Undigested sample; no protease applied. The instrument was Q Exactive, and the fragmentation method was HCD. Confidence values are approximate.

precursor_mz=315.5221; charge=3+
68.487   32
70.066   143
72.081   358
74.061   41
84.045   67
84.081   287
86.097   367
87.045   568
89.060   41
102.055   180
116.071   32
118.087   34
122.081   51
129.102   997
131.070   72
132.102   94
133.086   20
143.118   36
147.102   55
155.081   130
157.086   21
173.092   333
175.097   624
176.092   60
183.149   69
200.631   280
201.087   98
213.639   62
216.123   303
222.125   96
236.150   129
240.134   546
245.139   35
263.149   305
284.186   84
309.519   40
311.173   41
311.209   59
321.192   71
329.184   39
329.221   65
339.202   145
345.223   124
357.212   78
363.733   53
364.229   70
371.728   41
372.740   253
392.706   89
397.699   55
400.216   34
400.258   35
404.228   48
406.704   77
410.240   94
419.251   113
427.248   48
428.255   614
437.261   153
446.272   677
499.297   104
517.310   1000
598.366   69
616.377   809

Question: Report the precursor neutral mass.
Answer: 943.544 Da; that is (m/z − 1.00728) times 3.

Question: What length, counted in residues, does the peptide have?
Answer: 9 residues long.

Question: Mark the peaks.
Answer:
mz,ion
132.102,y1
345.223,y3
446.272,y4
517.310,y5
616.377,y6
372.740,y7^2
437.261,y8^2
201.087,b2
329.184,b3
428.255,b4
598.366,y6-H2O
363.733,y7-H2O^2
364.229,y7-NH3^2
311.173,b3-H2O
410.240,b4-H2O
173.092,a2
400.258,a4
309.519,precursor-H2O^3
339.202,int(EKV-H2O)
357.212,int(EKV)
72.081,V immonium
74.061,T immonium
84.045,E-H2O immonium
84.081,K-NH3 immonium
86.097,L/I immonium
102.055,E immonium

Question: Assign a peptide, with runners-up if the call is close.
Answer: AEKVATRGL, very strong, 99%

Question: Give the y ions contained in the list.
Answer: y1, y3, y4, y5, y6, y7 and y8.

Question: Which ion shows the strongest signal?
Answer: The identity of the m/z 517.310 peak is y5: the last 5 residues (ATRGL), charge 1+.

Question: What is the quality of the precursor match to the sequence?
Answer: Error -0.6 ppm vs. calculated m/z 315.5223.